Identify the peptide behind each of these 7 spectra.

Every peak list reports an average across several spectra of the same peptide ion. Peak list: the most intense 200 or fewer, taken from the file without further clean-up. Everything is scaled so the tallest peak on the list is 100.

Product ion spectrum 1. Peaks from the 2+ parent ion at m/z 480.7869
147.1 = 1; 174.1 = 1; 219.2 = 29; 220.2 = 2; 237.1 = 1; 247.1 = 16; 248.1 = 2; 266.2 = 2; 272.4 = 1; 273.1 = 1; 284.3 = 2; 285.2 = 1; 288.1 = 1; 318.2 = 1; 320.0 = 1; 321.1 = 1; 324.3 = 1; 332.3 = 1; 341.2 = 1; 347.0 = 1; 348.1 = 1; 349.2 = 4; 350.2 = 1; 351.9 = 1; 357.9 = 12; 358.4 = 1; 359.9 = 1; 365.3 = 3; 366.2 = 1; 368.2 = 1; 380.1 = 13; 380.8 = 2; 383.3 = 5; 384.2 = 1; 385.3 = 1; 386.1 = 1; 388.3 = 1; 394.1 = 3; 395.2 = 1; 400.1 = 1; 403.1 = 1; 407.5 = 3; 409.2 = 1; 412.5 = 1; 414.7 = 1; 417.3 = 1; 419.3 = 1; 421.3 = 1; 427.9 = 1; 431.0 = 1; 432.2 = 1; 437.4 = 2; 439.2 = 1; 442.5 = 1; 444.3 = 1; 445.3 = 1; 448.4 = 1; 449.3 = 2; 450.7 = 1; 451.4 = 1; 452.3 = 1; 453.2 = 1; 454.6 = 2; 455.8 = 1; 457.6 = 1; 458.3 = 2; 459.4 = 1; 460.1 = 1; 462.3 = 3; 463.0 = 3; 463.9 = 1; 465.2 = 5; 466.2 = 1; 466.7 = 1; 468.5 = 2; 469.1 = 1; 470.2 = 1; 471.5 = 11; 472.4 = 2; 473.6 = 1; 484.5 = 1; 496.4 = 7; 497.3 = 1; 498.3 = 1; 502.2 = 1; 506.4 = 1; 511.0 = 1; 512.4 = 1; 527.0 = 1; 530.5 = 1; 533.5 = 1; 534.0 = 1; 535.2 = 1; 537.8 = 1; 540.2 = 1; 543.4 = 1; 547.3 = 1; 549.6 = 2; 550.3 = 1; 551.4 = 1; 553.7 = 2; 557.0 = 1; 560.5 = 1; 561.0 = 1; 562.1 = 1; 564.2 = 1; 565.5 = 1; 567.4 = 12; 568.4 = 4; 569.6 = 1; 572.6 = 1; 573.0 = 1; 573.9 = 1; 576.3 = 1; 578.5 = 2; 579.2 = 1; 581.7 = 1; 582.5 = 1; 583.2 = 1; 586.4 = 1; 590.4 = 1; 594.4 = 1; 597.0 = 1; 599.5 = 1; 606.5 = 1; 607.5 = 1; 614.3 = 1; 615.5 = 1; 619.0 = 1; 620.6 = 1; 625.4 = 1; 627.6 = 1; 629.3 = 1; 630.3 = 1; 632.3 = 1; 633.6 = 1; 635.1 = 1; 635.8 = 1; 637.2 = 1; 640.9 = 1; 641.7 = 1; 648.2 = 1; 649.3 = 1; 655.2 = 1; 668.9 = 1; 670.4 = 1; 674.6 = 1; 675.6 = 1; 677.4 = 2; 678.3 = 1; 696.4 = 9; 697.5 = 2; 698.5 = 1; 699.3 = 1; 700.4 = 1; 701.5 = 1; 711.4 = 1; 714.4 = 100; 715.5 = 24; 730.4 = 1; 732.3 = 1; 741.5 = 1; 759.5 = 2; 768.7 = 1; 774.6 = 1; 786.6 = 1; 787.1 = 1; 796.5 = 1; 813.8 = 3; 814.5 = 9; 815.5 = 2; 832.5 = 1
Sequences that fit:
1) FVFAIVHK (prob. 99%)
Molecular formula: C49H73N11O9 | Bonds covered: 6 of 7 | Protein: UPF0674 endoplasmic reticulum membrane protein C2G5.01 (SPBC2G5.01, O94280) | Order taken from the database: V6-H7
Interpreted peaks:
219.2  a2
247.1  b2
266.2  y2-H2O
357.9  y6^2+
365.3  y3-H2O
383.3  y3
384.2  y3 iso1
394.1  b3
407.5  y7^2+
465.2  b4
466.2  b4 iso1
471.5  precursor-H2O^2+
496.4  y4
497.3  y4 iso1
567.4  y5
568.4  y5 iso1
578.5  b5
696.4  y6-H2O
714.4  y6
715.5  y6 iso1
814.5  b7
815.5  b7 iso1

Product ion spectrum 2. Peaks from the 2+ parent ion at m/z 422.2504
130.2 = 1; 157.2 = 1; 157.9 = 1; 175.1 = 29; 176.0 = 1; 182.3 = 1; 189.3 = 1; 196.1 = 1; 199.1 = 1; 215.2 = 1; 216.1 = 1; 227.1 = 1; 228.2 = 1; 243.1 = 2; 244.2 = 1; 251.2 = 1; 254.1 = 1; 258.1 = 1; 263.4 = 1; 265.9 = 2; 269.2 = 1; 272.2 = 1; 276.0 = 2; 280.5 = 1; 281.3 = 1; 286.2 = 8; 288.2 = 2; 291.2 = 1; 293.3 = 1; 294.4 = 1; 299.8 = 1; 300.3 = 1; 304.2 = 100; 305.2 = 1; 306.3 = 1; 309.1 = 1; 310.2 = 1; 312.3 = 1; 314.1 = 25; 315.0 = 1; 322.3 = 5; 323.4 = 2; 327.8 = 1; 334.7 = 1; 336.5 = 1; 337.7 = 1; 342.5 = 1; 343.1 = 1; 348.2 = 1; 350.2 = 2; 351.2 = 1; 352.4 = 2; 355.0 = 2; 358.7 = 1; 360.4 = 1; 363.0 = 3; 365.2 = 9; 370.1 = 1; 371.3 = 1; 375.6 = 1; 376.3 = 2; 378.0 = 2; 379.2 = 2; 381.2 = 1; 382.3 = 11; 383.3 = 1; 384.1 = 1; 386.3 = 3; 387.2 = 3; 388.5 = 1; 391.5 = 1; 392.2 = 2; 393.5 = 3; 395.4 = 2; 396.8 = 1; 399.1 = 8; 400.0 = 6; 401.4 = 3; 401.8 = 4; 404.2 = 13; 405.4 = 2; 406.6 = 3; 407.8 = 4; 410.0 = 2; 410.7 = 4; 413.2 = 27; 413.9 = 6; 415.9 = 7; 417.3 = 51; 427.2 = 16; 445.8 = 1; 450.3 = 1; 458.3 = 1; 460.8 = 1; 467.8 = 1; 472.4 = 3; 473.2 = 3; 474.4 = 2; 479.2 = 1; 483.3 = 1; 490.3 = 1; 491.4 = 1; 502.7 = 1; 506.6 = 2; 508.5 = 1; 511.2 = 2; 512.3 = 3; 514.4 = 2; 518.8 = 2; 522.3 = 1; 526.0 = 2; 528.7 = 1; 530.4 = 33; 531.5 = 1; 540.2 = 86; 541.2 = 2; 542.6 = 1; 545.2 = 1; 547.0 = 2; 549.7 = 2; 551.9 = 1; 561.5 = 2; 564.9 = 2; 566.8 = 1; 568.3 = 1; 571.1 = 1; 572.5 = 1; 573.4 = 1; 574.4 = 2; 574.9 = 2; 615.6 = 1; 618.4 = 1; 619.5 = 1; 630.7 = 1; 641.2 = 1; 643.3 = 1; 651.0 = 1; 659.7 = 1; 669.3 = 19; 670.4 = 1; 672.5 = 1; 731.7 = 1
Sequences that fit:
1) IEALIER (prob. 90%)
Molecular formula: C37H66N10O12 | Bonds covered: 5 of 6 | Protein: Cullin-3 (cul3, Q09760) | Order taken from the database: I1-E2
Interpreted peaks:
175.1  y1
243.1  b2
286.2  a3 or y2-H2O
304.2  y2
314.1  b3
413.2  precursor-H2O^2+
417.3  y3
427.2  b4
530.4  y4
531.5  y4 iso1
540.2  b5
541.2  b5 iso1
669.3  b6
670.4  b6 iso1

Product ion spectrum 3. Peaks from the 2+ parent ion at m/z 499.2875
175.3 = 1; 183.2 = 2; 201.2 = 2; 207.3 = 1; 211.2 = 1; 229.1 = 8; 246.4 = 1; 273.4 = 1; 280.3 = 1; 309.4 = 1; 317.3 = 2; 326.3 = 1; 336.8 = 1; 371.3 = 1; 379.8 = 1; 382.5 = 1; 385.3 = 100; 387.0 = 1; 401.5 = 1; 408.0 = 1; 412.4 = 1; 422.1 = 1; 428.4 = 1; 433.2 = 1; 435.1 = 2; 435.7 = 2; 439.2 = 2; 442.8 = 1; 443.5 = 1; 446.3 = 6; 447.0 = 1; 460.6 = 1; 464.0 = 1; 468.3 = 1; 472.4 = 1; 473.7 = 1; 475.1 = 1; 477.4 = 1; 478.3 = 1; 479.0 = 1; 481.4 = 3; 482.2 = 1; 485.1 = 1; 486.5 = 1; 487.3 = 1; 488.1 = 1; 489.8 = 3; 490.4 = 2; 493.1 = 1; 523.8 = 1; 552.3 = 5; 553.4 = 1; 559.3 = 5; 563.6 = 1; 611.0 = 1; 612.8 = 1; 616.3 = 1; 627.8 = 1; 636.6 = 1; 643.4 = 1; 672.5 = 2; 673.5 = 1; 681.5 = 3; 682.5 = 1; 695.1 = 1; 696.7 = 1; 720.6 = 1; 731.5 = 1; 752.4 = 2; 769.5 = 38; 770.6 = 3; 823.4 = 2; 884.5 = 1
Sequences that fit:
1) IDPLLEAAR (prob. 99%)
Molecular formula: C44H76N12O14 | Bonds covered: 4 of 8 | Protein: Uncharacterized protein C119.18 (SPBC119.18, Q96VG1) | Order taken from the database: I1-D2, P3-L4, A7-R9
Interpreted peaks:
201.2  a2
317.3  y3
385.3  y7^2+
446.3  y4
490.4  precursor-H2O^2+
552.3  b5
553.4  b5 iso1
559.3  y5
681.5  b6
682.5  b6 iso1
769.5  y7
770.6  y7 iso1

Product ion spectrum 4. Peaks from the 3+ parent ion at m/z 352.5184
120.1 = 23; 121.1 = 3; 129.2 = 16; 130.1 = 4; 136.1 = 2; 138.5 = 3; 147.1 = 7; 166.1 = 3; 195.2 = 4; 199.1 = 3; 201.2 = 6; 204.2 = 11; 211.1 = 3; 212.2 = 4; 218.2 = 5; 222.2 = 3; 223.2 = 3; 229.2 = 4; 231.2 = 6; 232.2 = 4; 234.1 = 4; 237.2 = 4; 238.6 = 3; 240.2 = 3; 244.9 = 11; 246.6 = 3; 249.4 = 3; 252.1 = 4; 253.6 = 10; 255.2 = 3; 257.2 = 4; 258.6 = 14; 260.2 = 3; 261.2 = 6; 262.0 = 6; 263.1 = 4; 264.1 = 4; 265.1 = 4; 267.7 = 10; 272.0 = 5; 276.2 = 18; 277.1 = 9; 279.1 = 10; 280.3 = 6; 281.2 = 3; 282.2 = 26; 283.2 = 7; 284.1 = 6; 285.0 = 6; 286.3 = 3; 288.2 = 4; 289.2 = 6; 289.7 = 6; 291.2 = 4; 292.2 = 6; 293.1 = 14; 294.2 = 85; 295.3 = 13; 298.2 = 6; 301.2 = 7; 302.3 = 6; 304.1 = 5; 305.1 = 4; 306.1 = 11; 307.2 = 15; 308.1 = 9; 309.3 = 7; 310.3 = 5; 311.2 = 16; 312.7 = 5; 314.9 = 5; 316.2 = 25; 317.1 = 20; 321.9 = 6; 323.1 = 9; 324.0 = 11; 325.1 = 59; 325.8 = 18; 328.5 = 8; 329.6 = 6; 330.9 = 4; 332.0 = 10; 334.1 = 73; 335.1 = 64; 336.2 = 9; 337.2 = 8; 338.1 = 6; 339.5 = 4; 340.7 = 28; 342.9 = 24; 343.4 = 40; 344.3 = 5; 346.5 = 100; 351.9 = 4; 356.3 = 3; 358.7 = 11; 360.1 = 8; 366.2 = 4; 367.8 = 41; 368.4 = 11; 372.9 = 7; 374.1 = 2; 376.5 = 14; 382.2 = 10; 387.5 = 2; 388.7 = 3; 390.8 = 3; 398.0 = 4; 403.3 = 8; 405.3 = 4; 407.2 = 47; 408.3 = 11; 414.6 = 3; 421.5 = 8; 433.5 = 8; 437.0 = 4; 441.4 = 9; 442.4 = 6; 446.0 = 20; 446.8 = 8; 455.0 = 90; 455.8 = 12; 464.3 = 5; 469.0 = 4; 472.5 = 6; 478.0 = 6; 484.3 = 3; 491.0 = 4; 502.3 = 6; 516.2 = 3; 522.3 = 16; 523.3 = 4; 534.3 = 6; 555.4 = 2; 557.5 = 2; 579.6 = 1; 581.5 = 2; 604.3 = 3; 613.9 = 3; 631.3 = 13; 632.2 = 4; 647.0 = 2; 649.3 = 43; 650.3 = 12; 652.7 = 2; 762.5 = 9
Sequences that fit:
1) FKEEDIFK (prob. 99%)
Molecular formula: C50H74N10O15 | Bonds covered: 7 of 7 | Protein: DNA-directed RNA polymerase III subunit rpc9 (rpc17, Q9C0Z9) | Order taken from the database: none
Interpreted peaks:
120.1  imm. F
147.1  y1
204.2  y3^2+
267.7  b4^2+
276.2  b2
294.2  y2
316.2  b5-H2O^2+
325.1  b5^2+
346.5  precursor-H2O^3+
405.3  b3
407.2  y3
408.3  y3 iso1
455.0  y7^2+
522.3  y4
523.3  y4 iso1
534.3  b4
631.3  b5-H2O
632.2  b5-H2O iso1
649.3  b5
650.3  b5 iso1

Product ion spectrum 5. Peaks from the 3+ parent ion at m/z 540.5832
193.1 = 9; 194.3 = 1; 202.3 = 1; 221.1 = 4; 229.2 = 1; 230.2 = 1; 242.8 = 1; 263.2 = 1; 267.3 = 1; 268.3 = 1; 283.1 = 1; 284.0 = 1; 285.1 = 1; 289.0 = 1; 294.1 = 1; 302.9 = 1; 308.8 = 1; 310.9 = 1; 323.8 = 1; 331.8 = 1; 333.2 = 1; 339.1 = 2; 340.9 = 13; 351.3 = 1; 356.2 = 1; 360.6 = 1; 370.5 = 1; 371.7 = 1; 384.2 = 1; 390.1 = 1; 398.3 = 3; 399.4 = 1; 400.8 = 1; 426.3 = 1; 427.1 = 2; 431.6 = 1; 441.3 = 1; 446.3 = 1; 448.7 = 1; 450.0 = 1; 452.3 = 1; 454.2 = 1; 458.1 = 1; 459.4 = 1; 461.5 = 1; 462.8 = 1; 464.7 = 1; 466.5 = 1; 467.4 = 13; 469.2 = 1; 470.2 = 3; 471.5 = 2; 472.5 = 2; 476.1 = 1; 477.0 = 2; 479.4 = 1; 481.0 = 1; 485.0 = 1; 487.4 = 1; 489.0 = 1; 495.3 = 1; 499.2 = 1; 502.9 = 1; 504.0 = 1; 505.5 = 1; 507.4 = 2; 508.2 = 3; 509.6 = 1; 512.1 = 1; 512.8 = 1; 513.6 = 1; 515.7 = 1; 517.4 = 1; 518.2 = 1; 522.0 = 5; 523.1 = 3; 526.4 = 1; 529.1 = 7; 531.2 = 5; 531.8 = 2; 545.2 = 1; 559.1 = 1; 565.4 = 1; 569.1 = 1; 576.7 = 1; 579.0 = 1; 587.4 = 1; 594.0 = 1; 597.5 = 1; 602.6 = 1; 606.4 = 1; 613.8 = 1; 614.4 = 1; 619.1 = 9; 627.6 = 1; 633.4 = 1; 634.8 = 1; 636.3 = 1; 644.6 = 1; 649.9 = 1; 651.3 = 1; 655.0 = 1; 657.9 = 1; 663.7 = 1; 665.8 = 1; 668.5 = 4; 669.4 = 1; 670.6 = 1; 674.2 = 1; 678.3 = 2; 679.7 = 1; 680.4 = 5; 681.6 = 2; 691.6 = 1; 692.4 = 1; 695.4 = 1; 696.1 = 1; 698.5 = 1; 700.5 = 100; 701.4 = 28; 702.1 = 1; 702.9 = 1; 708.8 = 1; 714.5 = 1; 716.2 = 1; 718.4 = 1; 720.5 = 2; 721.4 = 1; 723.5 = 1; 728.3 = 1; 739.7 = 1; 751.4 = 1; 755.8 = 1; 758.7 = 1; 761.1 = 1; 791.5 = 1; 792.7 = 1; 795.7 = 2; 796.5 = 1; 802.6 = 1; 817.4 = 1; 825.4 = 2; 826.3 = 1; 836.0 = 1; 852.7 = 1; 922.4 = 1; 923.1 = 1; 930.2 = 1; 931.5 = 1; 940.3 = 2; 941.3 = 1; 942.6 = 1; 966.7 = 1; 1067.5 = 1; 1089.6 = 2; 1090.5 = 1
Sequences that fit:
1) GYYM[Oxidation]FFDPIHWK (prob. 99%)
Molecular formula: C81H102N16O18S | Bonds covered: 6 of 11 | Protein: General negative regulator of transcription subunit 2 (not2, P87240) | Order taken from the database: G1-Y2, P8-I9, H10-K12
Interpreted peaks:
193.1  a2
221.1  b2
340.9  y5^2+
398.3  y6^2+
467.4  y10^3+
470.2  y3
531.2  b4
619.1  y9^2+
680.4  y5
681.6  y5 iso1
700.5  y10^2+
940.3  b7
941.3  b7 iso1

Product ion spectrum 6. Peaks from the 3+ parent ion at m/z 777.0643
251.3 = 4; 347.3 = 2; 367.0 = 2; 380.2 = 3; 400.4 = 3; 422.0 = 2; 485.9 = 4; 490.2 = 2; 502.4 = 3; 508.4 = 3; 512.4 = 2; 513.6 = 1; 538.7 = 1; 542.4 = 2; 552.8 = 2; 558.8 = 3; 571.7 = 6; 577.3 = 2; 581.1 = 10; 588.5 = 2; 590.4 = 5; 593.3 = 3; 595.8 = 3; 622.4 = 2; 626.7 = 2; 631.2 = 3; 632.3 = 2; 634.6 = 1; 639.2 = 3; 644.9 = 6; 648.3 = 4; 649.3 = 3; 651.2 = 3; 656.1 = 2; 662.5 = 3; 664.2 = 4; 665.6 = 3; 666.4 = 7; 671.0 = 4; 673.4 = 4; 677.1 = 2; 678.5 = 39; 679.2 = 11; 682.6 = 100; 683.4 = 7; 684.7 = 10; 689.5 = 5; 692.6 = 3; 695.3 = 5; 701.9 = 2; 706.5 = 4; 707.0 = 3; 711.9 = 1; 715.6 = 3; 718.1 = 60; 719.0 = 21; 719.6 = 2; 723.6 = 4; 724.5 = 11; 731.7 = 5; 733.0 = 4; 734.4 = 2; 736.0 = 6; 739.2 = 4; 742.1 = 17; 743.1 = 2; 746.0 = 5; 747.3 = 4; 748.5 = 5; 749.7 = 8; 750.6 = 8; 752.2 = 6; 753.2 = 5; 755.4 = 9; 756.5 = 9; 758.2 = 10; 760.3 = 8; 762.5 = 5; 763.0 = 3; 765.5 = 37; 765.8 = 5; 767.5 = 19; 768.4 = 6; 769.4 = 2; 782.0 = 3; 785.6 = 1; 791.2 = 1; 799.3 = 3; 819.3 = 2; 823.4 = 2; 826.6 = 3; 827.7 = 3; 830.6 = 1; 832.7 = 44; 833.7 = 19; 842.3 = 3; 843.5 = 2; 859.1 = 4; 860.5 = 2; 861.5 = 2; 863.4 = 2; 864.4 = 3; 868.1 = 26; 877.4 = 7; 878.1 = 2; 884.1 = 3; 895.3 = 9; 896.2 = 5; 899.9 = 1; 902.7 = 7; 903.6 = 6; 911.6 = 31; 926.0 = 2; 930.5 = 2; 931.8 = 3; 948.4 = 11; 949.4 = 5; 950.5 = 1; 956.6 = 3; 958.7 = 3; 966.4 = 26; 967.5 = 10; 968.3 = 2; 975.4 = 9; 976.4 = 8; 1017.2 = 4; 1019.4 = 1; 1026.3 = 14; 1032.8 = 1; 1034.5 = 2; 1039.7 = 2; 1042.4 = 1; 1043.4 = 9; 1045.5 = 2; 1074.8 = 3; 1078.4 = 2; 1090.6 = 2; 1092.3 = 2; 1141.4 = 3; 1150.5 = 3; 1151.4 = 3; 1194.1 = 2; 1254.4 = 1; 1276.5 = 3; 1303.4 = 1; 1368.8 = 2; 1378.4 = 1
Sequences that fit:
1) DYTQSATQAPSPQQAEIIRPK (prob. 99%)
Molecular formula: C100H161N29O35 | Bonds covered: 12 of 20 | Protein: UPF0616 protein C1687.04 (SPAC1687.04, O94450) | Order taken from the database: D1-Y2, P10-S11, P12-Q14, E16-R19, P20-K21
Interpreted peaks:
380.2  b3
590.4  y10^2+
679.2  b13-H2O^2+
682.6  y12^2+
684.7  y19^3+
718.1  y13^2+
755.4  y6
767.5  b7
768.4  b7 iso1
782.0  y14^2+
826.6  y7
832.7  y15^2+
868.1  y16^2+
895.3  b8
896.2  b8 iso1
911.6  y17^2+
948.4  b9-H2O
966.4  b9
967.5  b9 iso1
975.4  y18^2+
1026.3  y19^2+
1043.4  b19^2+
1150.5  b11

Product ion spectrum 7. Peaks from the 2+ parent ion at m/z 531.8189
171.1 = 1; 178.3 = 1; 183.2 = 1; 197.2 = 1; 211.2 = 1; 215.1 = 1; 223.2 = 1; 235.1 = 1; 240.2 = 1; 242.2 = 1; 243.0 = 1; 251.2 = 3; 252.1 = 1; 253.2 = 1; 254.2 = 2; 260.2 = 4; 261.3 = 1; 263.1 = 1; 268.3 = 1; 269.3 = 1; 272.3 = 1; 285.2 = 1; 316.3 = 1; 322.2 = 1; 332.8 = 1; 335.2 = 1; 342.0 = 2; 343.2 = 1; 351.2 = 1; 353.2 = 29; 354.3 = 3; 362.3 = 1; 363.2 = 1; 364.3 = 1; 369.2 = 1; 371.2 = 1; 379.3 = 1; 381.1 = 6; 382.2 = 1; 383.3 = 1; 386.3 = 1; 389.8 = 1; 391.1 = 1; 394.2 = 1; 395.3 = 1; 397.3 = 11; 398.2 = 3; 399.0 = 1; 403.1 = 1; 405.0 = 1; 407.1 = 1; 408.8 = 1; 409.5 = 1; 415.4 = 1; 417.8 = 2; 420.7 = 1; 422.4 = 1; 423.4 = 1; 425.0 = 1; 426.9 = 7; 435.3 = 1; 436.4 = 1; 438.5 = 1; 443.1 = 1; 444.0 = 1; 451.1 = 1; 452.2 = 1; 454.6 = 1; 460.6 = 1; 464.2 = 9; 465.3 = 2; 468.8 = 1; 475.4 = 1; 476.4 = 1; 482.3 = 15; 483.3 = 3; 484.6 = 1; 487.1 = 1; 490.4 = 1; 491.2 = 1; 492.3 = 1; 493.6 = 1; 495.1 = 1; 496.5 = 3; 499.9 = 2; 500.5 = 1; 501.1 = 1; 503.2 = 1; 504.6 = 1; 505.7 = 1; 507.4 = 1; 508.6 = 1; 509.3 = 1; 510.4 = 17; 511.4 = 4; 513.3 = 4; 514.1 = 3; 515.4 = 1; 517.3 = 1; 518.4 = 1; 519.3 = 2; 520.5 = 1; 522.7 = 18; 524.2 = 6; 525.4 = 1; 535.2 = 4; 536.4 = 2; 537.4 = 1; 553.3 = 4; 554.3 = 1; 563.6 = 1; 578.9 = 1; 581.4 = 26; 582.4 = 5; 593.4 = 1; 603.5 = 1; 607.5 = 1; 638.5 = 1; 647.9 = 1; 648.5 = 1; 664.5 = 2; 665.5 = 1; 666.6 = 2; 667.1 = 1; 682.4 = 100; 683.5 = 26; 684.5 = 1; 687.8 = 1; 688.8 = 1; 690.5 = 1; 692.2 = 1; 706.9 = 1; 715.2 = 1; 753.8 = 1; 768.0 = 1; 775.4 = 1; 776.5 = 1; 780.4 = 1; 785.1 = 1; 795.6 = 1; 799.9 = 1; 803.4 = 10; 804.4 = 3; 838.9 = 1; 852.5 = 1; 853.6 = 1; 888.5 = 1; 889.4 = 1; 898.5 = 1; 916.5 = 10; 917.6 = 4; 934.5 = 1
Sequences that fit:
1) E[Glu->pyro-Glu]VGITALHIK (prob. 99%)
Molecular formula: C49H83N13O13 | Bonds covered: 7 of 9 | Order taken from the database: E1-V2, G3-I4
Interpreted peaks:
260.2  y2
353.2  a4
381.1  b4
382.2  b4 iso1
397.3  y3
398.2  y3 iso1
426.9  y8^2+
464.2  b5-H2O
465.3  b5-H2O iso1
482.3  b5
483.3  b5 iso1
510.4  y4
511.4  y4 iso1
522.7  precursor-H2O^2+
535.2  b6-H2O
553.3  b6
554.3  b6 iso1
581.4  y5
582.4  y5 iso1
664.5  y6-H2O
665.5  y6-H2O iso1
682.4  y6
683.5  y6 iso1
803.4  b8
804.4  b8 iso1
916.5  b9
917.6  b9 iso1

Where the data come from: Sample source (organism): Schizosaccharomyces pombe. Peptides were fragmented with CID. MS2 resolution: low (0.5 m/z tolerance).